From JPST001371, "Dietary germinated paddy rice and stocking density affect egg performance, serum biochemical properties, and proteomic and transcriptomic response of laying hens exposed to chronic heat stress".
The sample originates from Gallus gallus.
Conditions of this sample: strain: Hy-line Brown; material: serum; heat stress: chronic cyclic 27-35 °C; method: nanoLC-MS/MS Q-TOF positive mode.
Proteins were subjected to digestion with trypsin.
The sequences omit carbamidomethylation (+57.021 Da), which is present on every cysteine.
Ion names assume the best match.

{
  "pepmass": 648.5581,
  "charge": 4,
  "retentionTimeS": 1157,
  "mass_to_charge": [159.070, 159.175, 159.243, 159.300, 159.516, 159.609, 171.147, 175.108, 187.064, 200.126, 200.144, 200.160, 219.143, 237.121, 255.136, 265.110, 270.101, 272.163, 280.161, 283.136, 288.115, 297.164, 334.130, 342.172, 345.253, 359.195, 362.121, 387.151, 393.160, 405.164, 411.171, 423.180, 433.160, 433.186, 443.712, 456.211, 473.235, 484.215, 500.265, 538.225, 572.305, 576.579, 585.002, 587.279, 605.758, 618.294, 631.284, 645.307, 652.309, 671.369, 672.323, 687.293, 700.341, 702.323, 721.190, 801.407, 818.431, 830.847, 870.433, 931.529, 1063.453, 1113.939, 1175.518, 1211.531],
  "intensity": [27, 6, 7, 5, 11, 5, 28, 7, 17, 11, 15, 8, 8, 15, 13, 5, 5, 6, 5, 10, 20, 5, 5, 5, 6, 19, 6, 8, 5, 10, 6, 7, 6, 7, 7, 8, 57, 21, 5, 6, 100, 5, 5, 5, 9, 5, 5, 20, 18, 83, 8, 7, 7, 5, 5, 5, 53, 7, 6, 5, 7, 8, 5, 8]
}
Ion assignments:
a2+	159.070
b2+	187.064
y4++	237.121
y2-NH3+	255.136
int TY	265.110
b3-H2O+	270.101
y2+	272.163
b3+	288.115
y3-NH3+	342.172
y3+	359.195
b4-H2O+	433.160
y4-NH3+	456.211
y4+	473.235
y5+	572.305
y6+	671.369
b12++	687.293
y7-NH3+	801.407
y7+	818.431
b15++	830.847
Assignment: ADTYFDNYRVGATGEIFVVNSPR (0.90)
PTMs: none; Molecular formula: C116H171N31O37; Calculated monoisotopic mass: 2590.2452 Da; Intensity explained: 55%; Bond coverage: 10 of 22; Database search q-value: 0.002; Observed mass: 2590.203 Da; Stretches of unproven order: A1-D2, Y4-A12, T13-E15, P22-R23